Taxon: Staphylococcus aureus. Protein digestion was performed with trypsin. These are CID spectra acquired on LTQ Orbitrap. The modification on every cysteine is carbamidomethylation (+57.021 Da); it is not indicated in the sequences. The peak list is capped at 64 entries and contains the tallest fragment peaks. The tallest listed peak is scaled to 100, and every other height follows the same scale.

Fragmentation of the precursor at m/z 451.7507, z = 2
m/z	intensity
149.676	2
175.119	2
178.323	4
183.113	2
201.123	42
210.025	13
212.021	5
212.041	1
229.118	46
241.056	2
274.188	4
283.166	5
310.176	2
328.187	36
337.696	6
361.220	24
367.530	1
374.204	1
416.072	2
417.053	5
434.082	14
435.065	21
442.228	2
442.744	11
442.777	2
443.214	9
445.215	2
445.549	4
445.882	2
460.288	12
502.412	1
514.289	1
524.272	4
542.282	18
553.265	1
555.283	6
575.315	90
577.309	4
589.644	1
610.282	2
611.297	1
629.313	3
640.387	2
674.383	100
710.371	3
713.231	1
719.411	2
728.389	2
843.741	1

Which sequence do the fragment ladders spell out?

The precursor has m/z 451.7507 and charge 2+, which gives a neutral mass of 901.487 Da.

Reading from the C-terminal end, the y series starts at water plus a proton (19.018):
y1 175.119: +156.101 = R
y2 274.188: +99.069 = V
y3 361.220: +87.032 = S
y4 460.288: +99.068 = V
y5 575.315: +115.027 = D
y6 674.383: +99.068 = V
Subtracting the last y ion from MH+: 228.11 = a gap consistent with D + L/I, or E + V, or M + P

b ladder, read from the N-terminal end, beginning with a proton (1.007):
b2 229.118: +228.111 = a gap consistent with D + L/I, or E + V, or M + P
b3 328.187: +99.069 = V
b4 443.214: +115.027 = D
b5 542.282: +99.068 = V
b6 629.313: +87.031 = S
b7 728.389: +99.076 = V
Mass difference, last b ion to MH+ minus H2O: 156.09 = R

Putting the steps together: [gap 228.111]VDVSVR. This is not a full sequence.

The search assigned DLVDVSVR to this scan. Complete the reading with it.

- DL: calculated 228.111, observed 228.111
Calculated mass 901.487 Da; observed 901.487 Da.

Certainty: very strong
Matched peaks: y1+ 175.119, a2+ 201.123, b2+ 229.118, y2+ 274.188, b3-H2O+ 310.176, b3+ 328.187, y6++ 337.696, y3+ 361.220, precursor-H2O++ 442.744, b4+ 443.214, y4+ 460.288, a5+ 514.289, b5-H2O+ 524.272, b5+ 542.282, y5+ 575.315, b6+ 629.313, y6+ 674.383, b7-H2O+ 710.371, b7+ 728.389